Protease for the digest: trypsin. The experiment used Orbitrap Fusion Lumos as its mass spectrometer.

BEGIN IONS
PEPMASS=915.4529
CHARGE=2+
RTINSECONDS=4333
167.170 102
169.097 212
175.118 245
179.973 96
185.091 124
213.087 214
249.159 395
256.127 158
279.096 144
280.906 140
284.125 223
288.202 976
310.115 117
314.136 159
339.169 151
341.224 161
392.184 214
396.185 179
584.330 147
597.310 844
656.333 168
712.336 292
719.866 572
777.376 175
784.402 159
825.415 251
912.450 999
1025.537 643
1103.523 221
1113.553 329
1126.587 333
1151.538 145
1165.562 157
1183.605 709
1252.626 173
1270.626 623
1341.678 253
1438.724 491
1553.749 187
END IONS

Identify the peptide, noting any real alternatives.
{"LYDPASGTISLDGHDIR": "99%"}

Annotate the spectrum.
169.097 [internal PA]; 175.118 [y1]; 185.091 [internal DP-CO]; 213.087 [internal DP]; 249.159 [a2]; 256.127 [internal PAS]; 279.096 [internal YD]; 284.125 [internal DPA]; 288.202 [y2]; 310.115 [internal DGH]; 392.184 [b3]; 597.310 [y5]; 712.336 [y6]; 719.866 [y14(2+)]; 777.376 [y15(2+)]; 825.415 [y7]; 912.450 [y8]; 1025.537 [y9]; 1126.587 [y10]; 1183.605 [y11]; 1252.626 [y12-H2O]; 1270.626 [y12]; 1341.678 [y13]; 1438.724 [y14]; 1553.749 [y15]